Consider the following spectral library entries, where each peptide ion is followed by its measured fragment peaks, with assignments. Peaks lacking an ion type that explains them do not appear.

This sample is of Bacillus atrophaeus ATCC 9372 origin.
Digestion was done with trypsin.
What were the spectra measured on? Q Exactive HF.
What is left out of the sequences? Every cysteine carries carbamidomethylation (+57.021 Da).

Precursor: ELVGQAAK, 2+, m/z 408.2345
72.081(100) (Imm-V),
84.045(5) (Imm-E-H2O),
84.081(17) (Imm-K-NH3),
86.097(42) (Imm-L/I),
102.055(5) (a1),
129.102(28) (y1-H2O),
130.086(11) (y1-NH3),
147.113(27) (y1),
185.164(33) (int(LV-CO)),
213.160(9) (int(LV)),
215.138(32) (a2),
218.150(9) (y2),
243.133(9) (b2),
257.123(11) (int(GQA)),
289.185(12) (y3),
474.266(55) (y5),
573.337(15) (y6)
Estimated confidence: confident, 99%

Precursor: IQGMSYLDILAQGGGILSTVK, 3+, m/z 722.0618
242.149(22) (b2),
299.171(12) (b3),
314.207(22) (int(ILS)),
347.229(10) (y3),
434.262(24) (y4),
471.274(15) (y10-H2O++),
547.344(20) (y5),
717.453(10) (y7),
774.470(26) (y8),
831.491(100) (y9),
908.417(68) (b8),
941.536(10) (y10-H2O),
942.526(30) (y10-NH3),
959.552(35) (y10),
1003.493(9) (b9-H2O),
1004.480(8) (b9-NH3),
1021.499(31) (b9),
1030.588(44) (y11),
1143.672(11) (y12)
Estimated confidence: confident, 99%